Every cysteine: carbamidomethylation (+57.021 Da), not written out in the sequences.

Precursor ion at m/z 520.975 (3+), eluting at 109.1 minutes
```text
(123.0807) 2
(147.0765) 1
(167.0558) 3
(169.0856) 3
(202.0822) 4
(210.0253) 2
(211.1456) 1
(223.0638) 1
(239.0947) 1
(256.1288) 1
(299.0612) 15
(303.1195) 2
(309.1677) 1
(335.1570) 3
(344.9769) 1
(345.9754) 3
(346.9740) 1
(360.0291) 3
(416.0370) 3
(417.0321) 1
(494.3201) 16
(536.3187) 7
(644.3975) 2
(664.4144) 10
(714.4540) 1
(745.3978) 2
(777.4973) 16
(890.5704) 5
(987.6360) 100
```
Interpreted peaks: 147.0765 (a2), 202.0822 (internal-SN), 211.1456 (internal-PI), 256.1288 (b3-H2O), 494.3201 (y8^2), 536.3187 (y4), 644.3975 (y11^2), 664.4144 (y5), 714.4540 (internal-PILKYV), 777.4973 (y6), 987.6360 (y8)
Peptide: SSVSNVPILKYVVR 0.90
PTMs: none
Molecular formula: C71H121N19O20
Backbone bonds with an ion: 5 of 13
Measured neutral mass: 1559.903 Da

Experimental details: Source species: Chlamydomonas reinhardtii. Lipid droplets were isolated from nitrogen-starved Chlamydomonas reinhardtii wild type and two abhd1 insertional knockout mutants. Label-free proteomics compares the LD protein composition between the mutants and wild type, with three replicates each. Sample conditions: material: isolated lipid droplets; treatment: nitrogen starvation; genotype: abhd1-2 knockout. For digestion, trypsin was used. Instrument for these spectra: Q Exactive HF.